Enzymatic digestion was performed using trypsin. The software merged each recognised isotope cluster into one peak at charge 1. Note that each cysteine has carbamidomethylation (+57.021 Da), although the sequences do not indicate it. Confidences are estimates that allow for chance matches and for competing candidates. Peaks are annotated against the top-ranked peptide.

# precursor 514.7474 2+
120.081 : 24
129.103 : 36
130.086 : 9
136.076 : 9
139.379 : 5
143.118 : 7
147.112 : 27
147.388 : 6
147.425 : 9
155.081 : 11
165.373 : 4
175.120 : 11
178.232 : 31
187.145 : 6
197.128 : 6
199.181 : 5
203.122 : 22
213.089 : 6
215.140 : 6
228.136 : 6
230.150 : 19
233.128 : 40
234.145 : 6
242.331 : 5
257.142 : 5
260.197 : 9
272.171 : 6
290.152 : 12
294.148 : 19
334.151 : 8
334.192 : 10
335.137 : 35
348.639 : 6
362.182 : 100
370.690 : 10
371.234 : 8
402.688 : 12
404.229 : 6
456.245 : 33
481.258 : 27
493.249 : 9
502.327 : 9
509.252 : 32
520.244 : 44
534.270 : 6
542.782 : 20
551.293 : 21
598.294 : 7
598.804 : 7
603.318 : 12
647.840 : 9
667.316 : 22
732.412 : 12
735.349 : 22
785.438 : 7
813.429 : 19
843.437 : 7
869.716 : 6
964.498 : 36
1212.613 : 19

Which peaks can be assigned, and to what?
147.11 y1 +K | 294.15 y2 +M(+15.99) | 520.24 y4 +PE | 667.32 y5 +F | 402.69 y6²⁺ +H | 362.18 b3 +(-17.03)-QLH | 509.25 b4 +F | 735.35 b6 +PE | 129.10 y1-H2O | 130.09 y1-NH3 | 230.15 y2-CH4SO | 456.25 y4-CH4SO | 603.32 y5-CH4SO | 370.69 y6-CH4SO²⁺ | 197.13 a2 | 334.19 a3 | 481.26 a4 | 120.08 imm. F

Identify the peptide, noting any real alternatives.
(-17.03)-QLHFPEM(+15.99)K
Match confidence: confident

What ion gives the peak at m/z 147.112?
m/z 147.112: y1, the last residue (K), charge 1+.

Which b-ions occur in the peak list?
b3, b4 and b6.

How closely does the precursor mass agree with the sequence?
A theoretical m/z of 514.7471 puts the error at +0.5 ppm.